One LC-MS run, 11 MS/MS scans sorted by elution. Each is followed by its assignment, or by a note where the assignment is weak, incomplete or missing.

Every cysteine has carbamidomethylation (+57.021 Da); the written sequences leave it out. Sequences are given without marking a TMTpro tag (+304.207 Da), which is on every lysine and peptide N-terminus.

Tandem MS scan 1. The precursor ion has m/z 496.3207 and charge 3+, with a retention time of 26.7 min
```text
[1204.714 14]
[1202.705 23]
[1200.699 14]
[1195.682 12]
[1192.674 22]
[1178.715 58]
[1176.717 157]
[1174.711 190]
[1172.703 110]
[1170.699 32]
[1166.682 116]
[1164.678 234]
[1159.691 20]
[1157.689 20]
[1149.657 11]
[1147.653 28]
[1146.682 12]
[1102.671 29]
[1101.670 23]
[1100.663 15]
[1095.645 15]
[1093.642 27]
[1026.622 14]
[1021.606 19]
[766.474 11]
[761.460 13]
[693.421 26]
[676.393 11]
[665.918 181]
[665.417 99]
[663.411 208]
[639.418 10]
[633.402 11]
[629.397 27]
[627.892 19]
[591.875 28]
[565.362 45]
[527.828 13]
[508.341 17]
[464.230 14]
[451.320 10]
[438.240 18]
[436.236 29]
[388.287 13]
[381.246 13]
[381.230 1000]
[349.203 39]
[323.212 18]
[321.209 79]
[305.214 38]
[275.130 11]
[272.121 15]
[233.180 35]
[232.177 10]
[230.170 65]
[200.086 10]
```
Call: KGGAGGK - 90%
Calculated mass: 1485.9449 Da
Residues whose order the peaks leave open: K1-G2, G3-A4
Annotated peaks: 451.320 (y1), 508.341 (y2), 565.362 (y3), 693.421 (y5), 676.393 (y5-NH3), 305.214 (intact tag)

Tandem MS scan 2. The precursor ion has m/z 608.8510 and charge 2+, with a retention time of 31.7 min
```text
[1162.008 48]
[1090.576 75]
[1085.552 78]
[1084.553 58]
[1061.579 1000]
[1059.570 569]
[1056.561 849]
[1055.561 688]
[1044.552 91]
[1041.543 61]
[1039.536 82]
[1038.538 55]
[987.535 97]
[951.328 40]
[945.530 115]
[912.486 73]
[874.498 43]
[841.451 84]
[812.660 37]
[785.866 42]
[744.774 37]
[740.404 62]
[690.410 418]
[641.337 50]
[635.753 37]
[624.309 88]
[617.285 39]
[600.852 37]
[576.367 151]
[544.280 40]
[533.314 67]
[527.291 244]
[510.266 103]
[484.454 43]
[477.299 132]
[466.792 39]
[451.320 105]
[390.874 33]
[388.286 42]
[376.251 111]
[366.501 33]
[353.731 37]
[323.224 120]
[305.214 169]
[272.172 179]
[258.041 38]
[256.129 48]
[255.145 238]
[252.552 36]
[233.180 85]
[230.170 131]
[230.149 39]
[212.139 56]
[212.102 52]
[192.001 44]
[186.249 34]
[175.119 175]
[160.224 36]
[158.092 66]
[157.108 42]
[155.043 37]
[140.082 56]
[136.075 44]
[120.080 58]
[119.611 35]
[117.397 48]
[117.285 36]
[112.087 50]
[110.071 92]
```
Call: ATVNPSAPR - 99%
Calculated mass: 1215.6896 Da
Residues whose order the peaks leave open: P5-S6
Annotated peaks: 175.119 (y1), 272.172 (y2), 527.291 (y5), 641.337 (y6), 740.404 (y7), 841.451 (y8), 376.251 (b1), 477.299 (b2), 576.367 (b3), 690.410 (b4), 874.498 (b6), 945.530 (b7), 157.108 (y1-H2O), 158.092 (y1-NH3), 255.145 (y2-NH3), 510.266 (y5-NH3), 624.309 (y6-NH3), 256.129 (internal PSA), 112.087 (immonium R-NH3), 305.214 (intact tag)

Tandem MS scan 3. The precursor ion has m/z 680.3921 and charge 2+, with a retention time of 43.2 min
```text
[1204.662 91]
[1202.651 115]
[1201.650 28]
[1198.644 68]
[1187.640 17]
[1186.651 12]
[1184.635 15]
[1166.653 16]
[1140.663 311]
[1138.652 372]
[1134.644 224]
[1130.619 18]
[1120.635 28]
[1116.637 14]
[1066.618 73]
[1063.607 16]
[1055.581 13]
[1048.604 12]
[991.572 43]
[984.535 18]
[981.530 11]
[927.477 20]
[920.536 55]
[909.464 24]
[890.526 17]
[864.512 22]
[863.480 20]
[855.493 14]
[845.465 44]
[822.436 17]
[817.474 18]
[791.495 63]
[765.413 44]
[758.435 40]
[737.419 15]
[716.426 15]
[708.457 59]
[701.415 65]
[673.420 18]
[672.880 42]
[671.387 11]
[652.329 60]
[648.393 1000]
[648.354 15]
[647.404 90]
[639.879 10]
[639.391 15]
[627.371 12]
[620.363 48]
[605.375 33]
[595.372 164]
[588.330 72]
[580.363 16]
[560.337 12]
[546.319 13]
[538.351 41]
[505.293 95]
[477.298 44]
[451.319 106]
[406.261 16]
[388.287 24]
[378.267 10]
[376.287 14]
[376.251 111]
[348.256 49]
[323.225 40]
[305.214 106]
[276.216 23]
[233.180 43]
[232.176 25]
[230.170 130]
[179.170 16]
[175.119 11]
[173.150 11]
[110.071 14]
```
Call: AEM[Oxidation]IGSK - 99%
Calculated mass: 1358.7725 Da
Residues whose order the peaks leave open: none
Annotated peaks: 451.319 (y1), 538.351 (y2), 595.372 (y3), 708.457 (y4), 855.493 (y5), 984.535 (y6), 376.251 (b1), 505.293 (b2), 652.329 (b3), 765.413 (b4), 822.436 (b5), 909.464 (b6), 791.495 (y5-CH4SO), 920.536 (y6-CH4SO), 588.330 (b3-CH4SO), 701.415 (b4-CH4SO), 758.435 (b5-CH4SO), 845.465 (b6-CH4SO), 348.256 (a1), 477.298 (a2), 737.419 (a4), 648.393 (precursor-CH4SO++), 671.387 (precursor-H2O++), 305.214 (intact tag)

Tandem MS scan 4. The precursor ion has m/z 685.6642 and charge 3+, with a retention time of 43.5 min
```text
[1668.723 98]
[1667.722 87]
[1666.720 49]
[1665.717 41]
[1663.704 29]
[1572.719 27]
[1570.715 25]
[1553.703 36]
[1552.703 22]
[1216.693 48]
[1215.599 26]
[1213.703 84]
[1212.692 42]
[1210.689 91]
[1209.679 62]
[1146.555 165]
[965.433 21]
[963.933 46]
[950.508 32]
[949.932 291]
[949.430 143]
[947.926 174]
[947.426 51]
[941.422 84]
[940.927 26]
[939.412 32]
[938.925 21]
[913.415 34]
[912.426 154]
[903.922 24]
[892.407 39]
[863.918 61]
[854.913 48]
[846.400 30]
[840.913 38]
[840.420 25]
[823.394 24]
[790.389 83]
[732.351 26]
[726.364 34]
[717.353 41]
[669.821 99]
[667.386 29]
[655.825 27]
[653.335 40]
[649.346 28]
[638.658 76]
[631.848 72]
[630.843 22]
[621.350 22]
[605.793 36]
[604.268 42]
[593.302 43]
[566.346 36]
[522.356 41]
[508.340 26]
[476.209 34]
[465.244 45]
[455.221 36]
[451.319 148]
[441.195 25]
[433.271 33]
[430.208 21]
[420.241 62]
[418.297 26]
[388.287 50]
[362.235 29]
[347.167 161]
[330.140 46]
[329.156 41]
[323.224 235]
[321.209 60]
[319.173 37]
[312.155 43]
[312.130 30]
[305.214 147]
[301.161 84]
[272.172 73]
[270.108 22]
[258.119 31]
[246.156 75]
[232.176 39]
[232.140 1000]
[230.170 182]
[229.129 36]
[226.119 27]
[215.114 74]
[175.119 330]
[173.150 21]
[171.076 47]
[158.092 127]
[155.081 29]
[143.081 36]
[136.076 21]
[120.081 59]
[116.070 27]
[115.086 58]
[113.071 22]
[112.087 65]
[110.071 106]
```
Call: CQCRPGFQLQEDGR - 99%
Calculated mass: 2053.9747 Da
Residues whose order the peaks leave open: C3-R4, P5-F7
Annotated peaks: 175.119 (y1), 232.140 (y2), 347.167 (y3), 476.209 (y4), 604.268 (y5), 717.353 (y6), 1146.555 (y10), 465.244 (b1), 593.302 (b2), 455.221 (b4++), 605.793 (b7++), 669.821 (b8++), 726.364 (b9++), 790.389 (b10++), 854.913 (b11++), 912.426 (b12++), 158.092 (y1-NH3), 215.114 (y2-NH3), 329.156 (y3-H2O), 330.140 (y3-NH3), 1572.719 (y13-H2O), 892.407 (b4-NH3), 846.400 (b11-NH3++), 155.081 (internal PG), 430.208 (internal PGFQ), 112.087 (immonium R-NH3), 120.081 (immonium F), 305.214 (intact tag)

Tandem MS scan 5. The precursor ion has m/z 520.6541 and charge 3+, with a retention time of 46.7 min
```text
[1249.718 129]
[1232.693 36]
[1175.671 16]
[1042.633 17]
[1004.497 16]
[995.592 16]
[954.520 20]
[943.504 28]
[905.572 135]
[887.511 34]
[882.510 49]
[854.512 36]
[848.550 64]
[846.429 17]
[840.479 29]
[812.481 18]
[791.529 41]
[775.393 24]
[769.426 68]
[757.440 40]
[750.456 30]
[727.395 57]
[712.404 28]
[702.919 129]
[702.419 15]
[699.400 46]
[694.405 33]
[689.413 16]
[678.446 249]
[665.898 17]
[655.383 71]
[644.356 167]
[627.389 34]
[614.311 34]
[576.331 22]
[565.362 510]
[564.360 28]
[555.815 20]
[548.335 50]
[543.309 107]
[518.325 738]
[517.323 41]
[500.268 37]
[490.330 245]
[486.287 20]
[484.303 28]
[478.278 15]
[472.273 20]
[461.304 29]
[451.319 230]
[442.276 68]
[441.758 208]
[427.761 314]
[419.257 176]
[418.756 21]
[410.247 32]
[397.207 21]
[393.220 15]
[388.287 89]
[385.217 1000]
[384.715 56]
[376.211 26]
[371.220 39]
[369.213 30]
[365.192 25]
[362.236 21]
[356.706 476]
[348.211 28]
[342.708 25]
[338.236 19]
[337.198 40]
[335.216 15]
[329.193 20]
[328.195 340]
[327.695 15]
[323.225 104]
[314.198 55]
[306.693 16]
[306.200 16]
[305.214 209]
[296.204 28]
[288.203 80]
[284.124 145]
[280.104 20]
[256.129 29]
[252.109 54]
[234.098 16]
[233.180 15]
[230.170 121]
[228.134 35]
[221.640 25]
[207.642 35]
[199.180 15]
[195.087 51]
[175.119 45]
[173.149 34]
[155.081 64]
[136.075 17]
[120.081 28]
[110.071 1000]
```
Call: LFRHHNK - 75%
Annotated peaks: 451.319 (y1), 702.419 (y3), 565.362 (b2), 995.592 (b5), 548.335 (y2-NH3), 110.071 (immonium H), 120.081 (immonium F), 305.214 (intact tag)

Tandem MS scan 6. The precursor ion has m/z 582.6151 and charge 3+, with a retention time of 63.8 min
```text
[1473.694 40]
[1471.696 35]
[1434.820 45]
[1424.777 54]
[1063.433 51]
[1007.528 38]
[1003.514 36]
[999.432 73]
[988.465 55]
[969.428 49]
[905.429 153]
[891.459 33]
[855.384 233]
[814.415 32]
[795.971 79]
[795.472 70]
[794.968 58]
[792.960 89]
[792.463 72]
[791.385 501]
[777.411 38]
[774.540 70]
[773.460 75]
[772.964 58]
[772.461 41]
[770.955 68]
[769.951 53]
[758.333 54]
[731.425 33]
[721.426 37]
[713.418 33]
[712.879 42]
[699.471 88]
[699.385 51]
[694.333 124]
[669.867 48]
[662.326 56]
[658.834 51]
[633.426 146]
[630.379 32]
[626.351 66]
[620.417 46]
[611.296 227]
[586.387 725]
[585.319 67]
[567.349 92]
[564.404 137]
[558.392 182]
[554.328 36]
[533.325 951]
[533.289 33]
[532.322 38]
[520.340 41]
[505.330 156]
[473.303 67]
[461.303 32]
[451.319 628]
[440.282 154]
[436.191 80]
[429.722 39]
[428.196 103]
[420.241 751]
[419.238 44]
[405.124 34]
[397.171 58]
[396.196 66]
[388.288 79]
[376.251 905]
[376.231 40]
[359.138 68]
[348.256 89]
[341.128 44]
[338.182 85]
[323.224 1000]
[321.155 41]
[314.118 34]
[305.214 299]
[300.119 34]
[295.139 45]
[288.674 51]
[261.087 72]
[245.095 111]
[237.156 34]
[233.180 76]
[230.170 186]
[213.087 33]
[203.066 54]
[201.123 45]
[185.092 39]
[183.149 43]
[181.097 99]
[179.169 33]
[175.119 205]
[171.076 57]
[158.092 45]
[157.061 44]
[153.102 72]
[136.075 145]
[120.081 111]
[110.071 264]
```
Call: DIPM[Oxidation]NPM[Oxidation]CIYR - 99%
Calculated mass: 1744.8271 Da
Residues whose order the peaks leave open: C8-I9
Annotated peaks: 175.119 (y1), 338.182 (y2), 611.296 (y4), 758.333 (y5), 855.384 (y6), 428.196 (y6++), 969.428 (y7), 420.241 (b1), 533.325 (b2), 630.379 (b3), 777.411 (b4), 891.459 (b5), 158.092 (y1-NH3), 321.155 (y2-NH3), 694.333 (y5-CH4SO), 791.385 (y6-CH4SO), 396.196 (y6-CH4SO++), 905.429 (y7-CH4SO), 713.418 (b4-CH4SO), 505.330 (a2), 359.138 (internal PM[Oxidation]N), 405.124 (internal PM[Oxidation]C), 136.075 (immonium Y), 305.214 (intact tag)

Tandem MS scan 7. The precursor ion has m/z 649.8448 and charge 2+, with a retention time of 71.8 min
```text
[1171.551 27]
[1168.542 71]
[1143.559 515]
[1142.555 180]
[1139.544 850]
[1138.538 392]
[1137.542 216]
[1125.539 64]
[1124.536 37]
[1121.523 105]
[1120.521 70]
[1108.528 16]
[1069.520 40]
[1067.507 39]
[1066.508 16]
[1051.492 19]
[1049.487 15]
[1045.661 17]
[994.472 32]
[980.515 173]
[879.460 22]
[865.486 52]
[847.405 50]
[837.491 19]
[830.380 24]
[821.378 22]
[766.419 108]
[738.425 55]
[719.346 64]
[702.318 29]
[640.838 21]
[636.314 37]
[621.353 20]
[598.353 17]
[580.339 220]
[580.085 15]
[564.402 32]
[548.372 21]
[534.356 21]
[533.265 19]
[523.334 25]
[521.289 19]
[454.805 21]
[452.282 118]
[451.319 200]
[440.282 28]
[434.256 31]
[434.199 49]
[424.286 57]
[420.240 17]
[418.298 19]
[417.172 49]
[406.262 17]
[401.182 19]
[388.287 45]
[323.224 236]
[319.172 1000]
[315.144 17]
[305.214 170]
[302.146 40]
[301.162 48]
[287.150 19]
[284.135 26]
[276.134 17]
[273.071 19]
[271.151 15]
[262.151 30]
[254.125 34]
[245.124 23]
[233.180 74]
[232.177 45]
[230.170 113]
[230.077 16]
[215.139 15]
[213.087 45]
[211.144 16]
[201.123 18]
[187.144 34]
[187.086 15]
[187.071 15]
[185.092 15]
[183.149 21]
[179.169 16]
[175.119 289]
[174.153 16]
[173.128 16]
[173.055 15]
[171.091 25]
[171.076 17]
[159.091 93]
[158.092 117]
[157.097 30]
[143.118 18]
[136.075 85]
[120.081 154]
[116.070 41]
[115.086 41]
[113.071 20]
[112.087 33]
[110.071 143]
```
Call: FQWVDGSR - 99%
Calculated mass: 1297.6740 Da
Residues whose order the peaks leave open: none
Annotated peaks: 175.119 (y1), 262.151 (y2), 319.172 (y3), 434.199 (y4), 533.265 (y5), 719.346 (y6), 847.405 (y7), 452.282 (b1), 580.339 (b2), 766.419 (b3), 865.486 (b4), 980.515 (b5), 158.092 (y1-NH3), 245.124 (y2-NH3), 301.162 (y3-H2O), 302.146 (y3-NH3), 417.172 (y4-NH3), 702.318 (y6-NH3), 830.380 (y7-NH3), 424.286 (a1), 738.425 (a3), 837.491 (a4), 640.838 (precursor-H2O++), 401.182 (internal WVD), 112.087 (immonium R-NH3), 120.081 (immonium F), 159.091 (immonium W), 305.214 (intact tag)

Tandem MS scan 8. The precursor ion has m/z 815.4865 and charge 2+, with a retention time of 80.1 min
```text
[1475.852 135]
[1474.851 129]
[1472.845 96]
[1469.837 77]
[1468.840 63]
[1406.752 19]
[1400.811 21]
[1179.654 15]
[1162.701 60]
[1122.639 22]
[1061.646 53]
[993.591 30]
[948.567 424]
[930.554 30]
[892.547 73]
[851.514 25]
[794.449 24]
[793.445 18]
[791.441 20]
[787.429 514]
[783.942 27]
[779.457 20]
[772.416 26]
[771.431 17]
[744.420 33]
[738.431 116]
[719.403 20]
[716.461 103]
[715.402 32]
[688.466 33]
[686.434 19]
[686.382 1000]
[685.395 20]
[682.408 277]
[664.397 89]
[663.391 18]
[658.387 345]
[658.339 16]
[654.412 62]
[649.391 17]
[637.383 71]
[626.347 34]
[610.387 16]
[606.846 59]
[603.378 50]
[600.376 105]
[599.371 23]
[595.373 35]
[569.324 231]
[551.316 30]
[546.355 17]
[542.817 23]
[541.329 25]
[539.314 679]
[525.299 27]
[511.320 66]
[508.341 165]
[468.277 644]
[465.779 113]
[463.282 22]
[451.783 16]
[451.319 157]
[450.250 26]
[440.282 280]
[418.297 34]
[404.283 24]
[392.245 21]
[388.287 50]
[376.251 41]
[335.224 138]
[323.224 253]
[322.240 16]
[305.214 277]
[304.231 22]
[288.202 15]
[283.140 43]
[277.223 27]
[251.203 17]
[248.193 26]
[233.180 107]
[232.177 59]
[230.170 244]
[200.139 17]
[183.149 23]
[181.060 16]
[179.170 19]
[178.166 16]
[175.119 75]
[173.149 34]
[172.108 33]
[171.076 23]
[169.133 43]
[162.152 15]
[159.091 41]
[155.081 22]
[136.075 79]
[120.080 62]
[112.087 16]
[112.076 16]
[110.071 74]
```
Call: YTLPLTEGK - 99%
Calculated mass: 1628.9635 Da
Residues whose order the peaks leave open: none
Annotated peaks: 451.319 (y1), 508.341 (y2), 637.383 (y3), 738.431 (y4), 851.514 (y5), 948.567 (y6), 1061.646 (y7), 1162.701 (y8), 468.277 (b1), 569.324 (b2), 682.408 (b3), 779.457 (b4), 892.547 (b5), 993.591 (b6), 1122.639 (b7), 1179.654 (b8), 930.554 (y6-H2O), 465.779 (y6-H2O++), 551.316 (b2-H2O), 664.397 (b3-H2O), 440.282 (a1), 541.329 (a2), 654.412 (a3), 136.075 (immonium Y), 305.214 (intact tag)

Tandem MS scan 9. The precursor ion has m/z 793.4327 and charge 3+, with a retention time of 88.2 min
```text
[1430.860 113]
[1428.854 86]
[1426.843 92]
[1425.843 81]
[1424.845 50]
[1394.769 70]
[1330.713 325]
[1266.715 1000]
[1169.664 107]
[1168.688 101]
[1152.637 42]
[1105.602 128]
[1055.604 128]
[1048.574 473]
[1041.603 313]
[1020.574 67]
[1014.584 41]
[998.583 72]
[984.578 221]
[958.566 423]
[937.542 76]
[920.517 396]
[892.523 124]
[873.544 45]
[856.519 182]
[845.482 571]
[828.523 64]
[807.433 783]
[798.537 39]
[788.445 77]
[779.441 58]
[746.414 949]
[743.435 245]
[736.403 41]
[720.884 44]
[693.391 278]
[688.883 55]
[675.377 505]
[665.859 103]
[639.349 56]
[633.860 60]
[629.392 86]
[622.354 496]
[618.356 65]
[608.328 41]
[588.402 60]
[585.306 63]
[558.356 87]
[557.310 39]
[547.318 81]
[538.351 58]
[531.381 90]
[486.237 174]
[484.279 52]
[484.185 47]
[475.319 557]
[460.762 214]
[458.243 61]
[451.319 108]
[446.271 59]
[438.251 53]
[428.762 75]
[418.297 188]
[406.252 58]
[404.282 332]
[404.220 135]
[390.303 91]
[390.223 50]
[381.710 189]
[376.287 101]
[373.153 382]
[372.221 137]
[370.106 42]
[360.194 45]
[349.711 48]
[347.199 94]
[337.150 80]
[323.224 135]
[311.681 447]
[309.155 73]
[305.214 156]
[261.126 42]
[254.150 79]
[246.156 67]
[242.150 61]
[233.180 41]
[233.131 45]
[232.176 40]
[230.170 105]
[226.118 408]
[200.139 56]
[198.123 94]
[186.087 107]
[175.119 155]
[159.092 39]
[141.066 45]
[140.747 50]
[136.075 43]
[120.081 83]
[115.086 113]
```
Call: VAM[Oxidation]ANIQPQM[Oxidation]LVAGATSIAR - 99%
Calculated mass: 2377.2782 Da
Residues whose order the peaks leave open: P8-Q9, S17-I18
Annotated peaks: 175.119 (y1), 246.156 (y2), 446.271 (y4), 547.318 (y5), 618.356 (y6), 675.377 (y7), 746.414 (y8), 845.482 (y9), 958.566 (y10), 1105.602 (y11), 1330.713 (y13), 665.859 (y13++), 404.282 (b1), 475.319 (b2), 622.354 (b3), 693.391 (b4), 807.433 (b5), 920.517 (b6), 1048.574 (b7), 1041.603 (y11-CH4SO), 1169.664 (y12-CH4SO), 608.328 (y12-H2O++), 1266.715 (y13-CH4SO), 633.860 (y13-CH4SO++), 1394.769 (y14-CH4SO), 720.884 (y14-H2O++), 558.356 (b3-CH4SO), 629.392 (b4-CH4SO), 743.435 (b5-CH4SO), 856.519 (b6-CH4SO), 984.578 (b7-CH4SO), 376.287 (a1), 779.441 (a5), 892.523 (a6), 1020.574 (a7), 186.087 (internal AN), 198.123 (internal QP-CO), 226.118 (internal QP), 233.131 (internal M[Oxidation]L-CO), 242.150 (internal IQ), 261.126 (internal M[Oxidation]L), 360.194 (internal M[Oxidation]LV), 373.153 (internal PQM[Oxidation]), 486.237 (internal PQM[Oxidation]L), 585.306 (internal PQM[Oxidation]LV), 305.214 (intact tag)

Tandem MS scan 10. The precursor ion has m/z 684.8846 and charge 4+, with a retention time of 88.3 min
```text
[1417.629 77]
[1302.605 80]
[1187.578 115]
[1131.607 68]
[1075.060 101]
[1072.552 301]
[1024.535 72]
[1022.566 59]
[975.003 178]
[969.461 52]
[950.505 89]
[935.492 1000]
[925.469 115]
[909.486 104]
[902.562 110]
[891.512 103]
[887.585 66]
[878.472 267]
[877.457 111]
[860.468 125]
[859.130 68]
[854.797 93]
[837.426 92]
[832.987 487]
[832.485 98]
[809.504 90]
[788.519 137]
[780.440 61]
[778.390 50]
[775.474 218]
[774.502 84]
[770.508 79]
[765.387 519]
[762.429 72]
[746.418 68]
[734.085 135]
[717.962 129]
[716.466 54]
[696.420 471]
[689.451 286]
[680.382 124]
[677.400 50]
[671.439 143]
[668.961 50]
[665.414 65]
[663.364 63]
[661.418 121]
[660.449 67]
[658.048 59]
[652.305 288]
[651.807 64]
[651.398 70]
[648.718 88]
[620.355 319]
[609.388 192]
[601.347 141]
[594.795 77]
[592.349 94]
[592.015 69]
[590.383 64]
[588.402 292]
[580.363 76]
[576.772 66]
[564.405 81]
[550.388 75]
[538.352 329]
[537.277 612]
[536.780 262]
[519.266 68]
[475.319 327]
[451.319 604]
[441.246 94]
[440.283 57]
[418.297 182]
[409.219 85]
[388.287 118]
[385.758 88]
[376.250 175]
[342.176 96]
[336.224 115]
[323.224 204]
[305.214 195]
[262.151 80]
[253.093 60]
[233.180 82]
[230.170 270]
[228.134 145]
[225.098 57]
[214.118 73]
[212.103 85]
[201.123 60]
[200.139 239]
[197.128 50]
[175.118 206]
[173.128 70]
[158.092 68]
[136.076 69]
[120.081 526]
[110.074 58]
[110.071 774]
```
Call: AVLTVVKDDDHGILDQFSR - 99%
Calculated mass: 2735.5103 Da
Residues whose order the peaks leave open: none
Annotated peaks: 175.118 (y1), 262.151 (y2), 409.219 (y3), 537.277 (y4), 652.305 (y5), 765.387 (y6), 878.472 (y7), 935.492 (y8), 1072.552 (y9), 536.780 (y9++), 1187.578 (y10), 1302.605 (y11), 651.807 (y11++), 1417.629 (y12), 925.469 (y13++), 975.003 (y14++), 1024.535 (y15++), 1075.060 (y16++), 1131.607 (y17++), 376.250 (b1), 475.319 (b2), 588.402 (b3), 689.451 (b4), 788.519 (b5), 887.585 (b6), 660.449 (b7++), 717.962 (b8++), 775.474 (b9++), 832.987 (b10++), 601.347 (b11+++), 620.355 (b12+++), 658.048 (b13+++), 734.085 (b15+++), 854.797 (b18+++), 158.092 (y1-NH3), 519.266 (y4-H2O), 860.468 (y7-H2O), 671.439 (b4-H2O), 770.508 (b5-H2O), 680.382 (precursor-H2O++++), 173.128 (internal TV-CO), 201.123 (internal TV), 225.098 (internal DH-CO), 253.093 (internal DH), 663.364 (internal KDD), 762.429 (internal VKDD), 778.390 (internal KDDD), 110.071 (immonium H), 120.081 (immonium F), 305.214 (intact tag)

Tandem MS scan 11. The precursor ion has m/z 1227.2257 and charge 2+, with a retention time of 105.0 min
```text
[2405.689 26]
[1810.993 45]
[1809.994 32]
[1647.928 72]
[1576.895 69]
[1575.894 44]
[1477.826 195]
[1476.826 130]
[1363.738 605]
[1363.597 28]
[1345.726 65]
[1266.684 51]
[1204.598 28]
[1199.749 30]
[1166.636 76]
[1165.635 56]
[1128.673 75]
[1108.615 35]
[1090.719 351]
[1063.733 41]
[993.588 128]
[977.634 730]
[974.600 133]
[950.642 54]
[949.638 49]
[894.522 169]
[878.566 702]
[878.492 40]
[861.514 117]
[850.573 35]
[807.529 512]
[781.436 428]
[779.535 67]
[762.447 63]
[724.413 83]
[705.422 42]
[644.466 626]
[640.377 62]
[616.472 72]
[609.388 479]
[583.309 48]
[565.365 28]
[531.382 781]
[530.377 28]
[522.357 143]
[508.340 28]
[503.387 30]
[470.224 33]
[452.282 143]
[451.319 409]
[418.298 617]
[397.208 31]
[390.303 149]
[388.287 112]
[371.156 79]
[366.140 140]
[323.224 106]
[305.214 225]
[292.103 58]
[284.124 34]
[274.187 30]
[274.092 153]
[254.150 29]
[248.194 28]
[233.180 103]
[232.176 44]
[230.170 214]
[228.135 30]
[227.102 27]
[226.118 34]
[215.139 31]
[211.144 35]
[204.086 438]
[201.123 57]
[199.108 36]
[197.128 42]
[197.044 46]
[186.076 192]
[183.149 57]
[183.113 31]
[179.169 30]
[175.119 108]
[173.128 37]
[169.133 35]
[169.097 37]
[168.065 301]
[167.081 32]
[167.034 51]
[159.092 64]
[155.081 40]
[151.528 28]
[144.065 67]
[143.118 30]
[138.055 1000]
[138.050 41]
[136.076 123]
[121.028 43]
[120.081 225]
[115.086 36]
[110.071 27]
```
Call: LLIYAVLPTGDVIGDSAK - 99%
Calculated mass: 2452.4438 Da
Residues whose order the peaks leave open: none
Annotated peaks: 451.319 (y1), 522.357 (y2), 609.388 (y3), 724.413 (y4), 781.436 (y5), 894.522 (y6), 993.588 (y7), 1108.615 (y8), 1165.635 (y9), 1266.684 (y10), 1363.738 (y11), 1476.826 (y12), 1575.894 (y13), 1809.994 (y15), 418.298 (b1), 531.382 (b2), 644.466 (b3), 807.529 (b4), 878.566 (b5), 977.634 (b6), 1090.719 (b7), 1345.726 (y11-H2O), 390.303 (a1), 503.387 (a2), 616.472 (a3), 779.535 (a4), 850.573 (a5), 949.638 (a6), 183.149 (internal LP-CO), 199.108 (internal PT), 211.144 (internal LP), 371.156 (internal PTGD), 470.224 (internal PTGDV), 583.309 (internal PTGDVI), 136.076 (immonium Y), 305.214 (intact tag), 950.642 (a6 M+1), 1166.636 (y9 M+1), 1477.826 (y12 M+1), 1576.895 (y13 M+1), 1810.993 (y15 M+1)

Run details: Sample organism: Homo sapiens. Proteolytic enzyme: trypsin. MS/MS on Orbitrap Exploris 480, fragmentation by HCD.